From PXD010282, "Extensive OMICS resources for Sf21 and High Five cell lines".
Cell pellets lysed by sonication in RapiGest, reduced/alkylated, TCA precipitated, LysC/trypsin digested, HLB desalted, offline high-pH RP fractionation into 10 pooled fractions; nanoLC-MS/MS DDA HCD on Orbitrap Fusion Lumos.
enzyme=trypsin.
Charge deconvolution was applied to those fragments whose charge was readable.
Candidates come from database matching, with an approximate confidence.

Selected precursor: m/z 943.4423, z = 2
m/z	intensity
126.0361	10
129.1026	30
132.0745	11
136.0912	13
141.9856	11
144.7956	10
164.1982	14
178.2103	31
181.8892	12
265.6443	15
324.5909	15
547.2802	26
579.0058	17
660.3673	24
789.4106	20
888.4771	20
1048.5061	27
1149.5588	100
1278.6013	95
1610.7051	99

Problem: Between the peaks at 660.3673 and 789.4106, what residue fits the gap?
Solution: Gap: 129.0433 | Match: glutamate (E) | Residue mass: 129.0426

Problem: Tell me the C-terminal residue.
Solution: It is arginine (R).

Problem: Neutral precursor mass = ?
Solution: 1884.870 Da; that is (m/z − 1.00728) times 2.

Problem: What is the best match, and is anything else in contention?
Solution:
#1 KFSNMETC(+57.02)VEIGESVR (prob. 0.99)

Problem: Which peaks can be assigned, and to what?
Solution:
- y5, 547.28
- y6, 660.37
- y7, 789.41
- y8, 888.48
- y9, 1048.51
- y10, 1149.56
- y11, 1278.60
- y14, 1610.71